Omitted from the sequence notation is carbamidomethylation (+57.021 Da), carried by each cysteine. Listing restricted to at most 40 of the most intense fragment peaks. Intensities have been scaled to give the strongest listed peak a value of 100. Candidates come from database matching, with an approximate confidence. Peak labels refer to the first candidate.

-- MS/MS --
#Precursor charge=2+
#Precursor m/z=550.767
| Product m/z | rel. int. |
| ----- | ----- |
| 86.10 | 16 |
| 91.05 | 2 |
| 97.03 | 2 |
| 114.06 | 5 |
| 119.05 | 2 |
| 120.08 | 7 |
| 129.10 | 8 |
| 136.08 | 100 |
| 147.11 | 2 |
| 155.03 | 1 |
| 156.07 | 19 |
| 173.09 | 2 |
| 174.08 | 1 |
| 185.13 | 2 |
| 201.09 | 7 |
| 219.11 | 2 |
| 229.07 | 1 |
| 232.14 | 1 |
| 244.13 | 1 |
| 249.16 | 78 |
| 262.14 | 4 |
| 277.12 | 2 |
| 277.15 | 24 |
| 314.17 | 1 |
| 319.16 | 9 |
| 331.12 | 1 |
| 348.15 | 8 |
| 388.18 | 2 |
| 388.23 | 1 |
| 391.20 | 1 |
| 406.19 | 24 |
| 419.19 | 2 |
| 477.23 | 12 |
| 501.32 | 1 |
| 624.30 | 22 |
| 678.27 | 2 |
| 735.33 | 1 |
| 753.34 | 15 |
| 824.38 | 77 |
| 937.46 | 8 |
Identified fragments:
147.11  y1 +K
262.14  y2 +D
319.16  y3 +G
406.19  y4 +S
753.34  y7 +EFA
824.38  y8 +A
937.46  y9 +L
277.15  b2 +YL
477.23  b4 +AE
624.30  b5 +F
129.10  y1-H2O
244.13  y2-H2O
388.18  y4-H2O
735.33  y7-H2O
249.16  a2
173.09  int(AE-CO)
185.13  int(LA)
201.09  int(AE)
219.11  int(FA)
277.12  int(EF)
314.17  int(LAE)
331.12  int(ASGD)
348.15  int(AEF)
419.19  int(AEFA)
86.10  Imm-L/I
120.08  Imm-F
136.08  Imm-Y
Rank 1: YLAEFASGDK
Match confidence: near certain, 99%
Also possible: none in contention
Modifications: none
Elemental formula: C50H73N11O17
Theoretical neutral mass: 1099.5186 Da
Matched intensity: 92%
From protein: 14-3-3 domain-containing protein (BJF96_g7438, A0A2J8BWQ1)
Neutral mass: 1099.519 Da
Order taken from the database: none

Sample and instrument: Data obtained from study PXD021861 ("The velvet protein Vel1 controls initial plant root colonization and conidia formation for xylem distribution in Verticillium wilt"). The sample was sourced from Verticillium dahliae JR2. Proteins were subjected to digestion with trypsin. Data were collected on Q Exactive HF. Multiply charged fragments may be listed at their singly charged m/z, since the data were charge-deconvoluted.